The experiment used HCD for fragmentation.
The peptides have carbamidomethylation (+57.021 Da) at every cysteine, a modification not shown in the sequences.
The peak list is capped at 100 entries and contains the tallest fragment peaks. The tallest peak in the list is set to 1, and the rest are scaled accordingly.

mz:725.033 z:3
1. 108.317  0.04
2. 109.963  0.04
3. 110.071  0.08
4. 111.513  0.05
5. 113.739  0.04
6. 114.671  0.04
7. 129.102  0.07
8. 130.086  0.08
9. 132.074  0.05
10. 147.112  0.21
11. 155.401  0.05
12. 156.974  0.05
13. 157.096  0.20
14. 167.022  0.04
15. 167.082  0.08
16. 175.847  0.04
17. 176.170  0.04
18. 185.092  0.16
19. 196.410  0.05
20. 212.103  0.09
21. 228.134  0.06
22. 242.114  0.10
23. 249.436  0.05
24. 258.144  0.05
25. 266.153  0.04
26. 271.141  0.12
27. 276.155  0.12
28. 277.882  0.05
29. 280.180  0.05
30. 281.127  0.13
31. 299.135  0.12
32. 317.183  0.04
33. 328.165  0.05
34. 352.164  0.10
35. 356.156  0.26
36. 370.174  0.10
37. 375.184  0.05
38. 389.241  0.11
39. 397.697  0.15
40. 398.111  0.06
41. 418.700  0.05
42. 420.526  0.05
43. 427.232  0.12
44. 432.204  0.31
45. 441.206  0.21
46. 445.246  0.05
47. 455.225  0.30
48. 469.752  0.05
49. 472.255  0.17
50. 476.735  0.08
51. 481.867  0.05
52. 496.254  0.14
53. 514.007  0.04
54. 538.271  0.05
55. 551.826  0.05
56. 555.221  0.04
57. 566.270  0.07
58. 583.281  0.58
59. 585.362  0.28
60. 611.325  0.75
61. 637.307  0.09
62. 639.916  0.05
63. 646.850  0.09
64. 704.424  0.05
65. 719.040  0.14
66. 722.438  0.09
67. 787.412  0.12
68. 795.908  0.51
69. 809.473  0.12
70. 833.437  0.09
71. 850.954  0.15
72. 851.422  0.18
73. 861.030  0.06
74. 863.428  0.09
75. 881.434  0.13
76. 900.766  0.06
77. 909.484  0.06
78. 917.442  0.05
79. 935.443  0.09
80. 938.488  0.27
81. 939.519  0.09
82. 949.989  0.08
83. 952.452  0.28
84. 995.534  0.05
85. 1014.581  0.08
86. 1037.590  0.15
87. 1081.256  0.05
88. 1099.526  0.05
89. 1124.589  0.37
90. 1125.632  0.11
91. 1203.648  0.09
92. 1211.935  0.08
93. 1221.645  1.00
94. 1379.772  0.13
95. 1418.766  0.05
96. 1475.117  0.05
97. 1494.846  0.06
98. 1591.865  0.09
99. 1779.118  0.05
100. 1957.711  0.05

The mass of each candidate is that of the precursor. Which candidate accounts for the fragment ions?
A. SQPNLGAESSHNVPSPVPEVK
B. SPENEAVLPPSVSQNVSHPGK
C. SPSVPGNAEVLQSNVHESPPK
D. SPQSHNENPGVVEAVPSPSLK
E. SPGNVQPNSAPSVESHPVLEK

E
b and y ions matched in the spectrum: 2 for A, 2 for B, 2 for C, 3 for D and 18 for E.

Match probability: 0.98
Annotated peaks: y1 = 147.112; y2 = 276.155; y3 = 389.241; y5 = 585.362; y8 = 938.488; y8^2 = 469.752; y10 = 1124.589; y11 = 1221.645; y11^2 = 611.325; y12^2 = 646.850; y15^2 = 795.908; y17^2 = 909.484; b2 = 185.092; b3 = 242.114; b4 = 356.156; b5 = 455.225; b6 = 583.281; b10 = 952.452; y1-H2O = 129.102; y1-NH3 = 130.086; y2-H2O = 258.144; y11-H2O = 1203.648; y16-NH3^2 = 851.422; b2-H2O = 167.082; a2 = 157.096; a5 = 427.232; precursor-H2O^3 = 719.040; int. PN = 212.103; int. VQ = 228.134; int. GNV = 271.141; int. PNS = 299.135; int. PNSA = 370.174; int. PGNVQ = 496.254; Imm-H = 110.071